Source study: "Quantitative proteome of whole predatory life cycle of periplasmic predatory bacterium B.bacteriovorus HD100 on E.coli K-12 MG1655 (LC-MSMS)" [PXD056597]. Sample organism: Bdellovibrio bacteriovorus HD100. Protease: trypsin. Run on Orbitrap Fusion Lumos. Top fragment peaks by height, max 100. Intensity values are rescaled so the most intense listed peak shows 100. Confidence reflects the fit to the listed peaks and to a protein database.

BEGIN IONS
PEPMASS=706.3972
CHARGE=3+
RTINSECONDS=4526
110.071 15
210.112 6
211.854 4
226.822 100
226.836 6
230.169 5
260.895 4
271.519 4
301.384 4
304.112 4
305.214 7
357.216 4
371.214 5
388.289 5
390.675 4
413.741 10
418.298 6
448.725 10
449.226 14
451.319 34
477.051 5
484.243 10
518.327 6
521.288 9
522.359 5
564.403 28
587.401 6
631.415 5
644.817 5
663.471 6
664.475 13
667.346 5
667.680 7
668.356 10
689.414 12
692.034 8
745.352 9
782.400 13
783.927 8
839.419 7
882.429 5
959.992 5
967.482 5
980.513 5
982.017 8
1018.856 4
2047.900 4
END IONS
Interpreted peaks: 451.319: y1+ +K(tmtpro), 564.403: y2+ +L, 663.471: y3+ +V, 521.288: b2+ +(tmtpro)-TD, 668.356: b3+ +F, 782.400: b4+ +N, 967.482: b6+ +NA, 304.112: internal STD, 305.214: cleaved tag
Peptide: (tmtpro)-TDFNNASTDLAVLK(tmtpro)
Conf.: 99%
Monoisotopic mass: 2116.1661 Da
Precursor error: +1.7 ppm
Matched intensity: 25%
Protein's organism: Bdellovibrio bacteriovorus
Precursor neutral mass: 2116.170 Da